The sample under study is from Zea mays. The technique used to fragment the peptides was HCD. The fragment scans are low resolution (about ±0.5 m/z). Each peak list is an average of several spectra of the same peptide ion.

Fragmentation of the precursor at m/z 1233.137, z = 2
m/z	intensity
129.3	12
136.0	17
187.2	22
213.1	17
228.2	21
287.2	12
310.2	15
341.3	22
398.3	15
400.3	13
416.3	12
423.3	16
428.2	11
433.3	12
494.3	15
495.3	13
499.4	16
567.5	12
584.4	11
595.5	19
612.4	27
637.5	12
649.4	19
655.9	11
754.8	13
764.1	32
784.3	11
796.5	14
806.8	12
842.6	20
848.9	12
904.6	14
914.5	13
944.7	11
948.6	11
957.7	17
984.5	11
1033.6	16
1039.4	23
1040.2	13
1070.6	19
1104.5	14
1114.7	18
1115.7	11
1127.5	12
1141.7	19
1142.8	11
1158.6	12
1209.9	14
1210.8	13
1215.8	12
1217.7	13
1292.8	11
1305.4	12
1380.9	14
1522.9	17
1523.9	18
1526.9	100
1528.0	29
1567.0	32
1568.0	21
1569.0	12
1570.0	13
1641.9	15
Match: VLDNGILVDPHNQNEIAEALYK
Posterior probability: 90%
Calculated monoisotopic mass: 2464.2598 Da; Matched intensity: 35%; Backbone bonds with an ion: 8 of 21; Stretches of unproven order: V1-L2, D3-G5, L7-V8, P10-H11, N12-E18, L20-K22
Labelled peaks: 129.3 y1-H2O; 136.0 Y immonium; 213.1 b2; 310.2 y2 or b3-H2O; 423.3 y3; 494.3 y4; 499.4 b5; 584.4 a6; 595.5 b6-NH3; 612.4 b6; 764.1 y13^2; 796.5 a8; 1033.6 y9-NH3; 1292.8 y11; 1526.9 y13; 1528.0 y13 iso1; 1641.9 y14